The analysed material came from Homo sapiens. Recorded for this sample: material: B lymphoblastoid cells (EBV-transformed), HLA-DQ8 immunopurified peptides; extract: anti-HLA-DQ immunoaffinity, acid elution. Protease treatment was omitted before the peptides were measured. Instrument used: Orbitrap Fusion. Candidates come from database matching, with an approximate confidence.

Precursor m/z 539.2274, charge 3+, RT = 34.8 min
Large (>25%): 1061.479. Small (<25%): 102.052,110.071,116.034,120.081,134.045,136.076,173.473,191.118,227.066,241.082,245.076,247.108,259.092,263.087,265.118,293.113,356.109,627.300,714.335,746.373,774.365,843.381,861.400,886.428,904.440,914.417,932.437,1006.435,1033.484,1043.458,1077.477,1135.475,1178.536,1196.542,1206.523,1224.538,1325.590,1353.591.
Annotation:
- 134.05: y(1)
- 263.09: y(2)
- 627.30: b(5)
- 774.37: b(6)
- 861.40: b(7)
- 932.44: b(8)
- 1061.48: b(9)
- 1224.54: b(10)
- 1353.59: b(11)
- 116.03: y(1)-18
- 245.08: y(2)-18
- 1206.52: b(10)-18
- 191.12: a(2)
- 746.37: a(6)
- 904.44: a(8)
- 1033.48: a(9)
- 1196.54: a(10)
- 1325.59: a(11)
- 241.08: internal-EE-18
- 259.09: internal-EE
- 265.12: internal-EY-28
- 293.11: internal-EY
- 110.07: immonium H
- 120.08: immonium F
- 136.08: immonium Y
Match: FAHRDFSAEYEED (0.99)
PTMs: none; Molecular formula: C71H94N18O26; Monoisotopic mass: 1614.6587 Da; Error: +1.1 ppm; Intensity explained: 83%; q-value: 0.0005; From protein: Apolipoprotein B-100 (APOB, P04114); Residues: 3949-3961; Taxon: Homo sapiens; Neutral mass: 1614.660 Da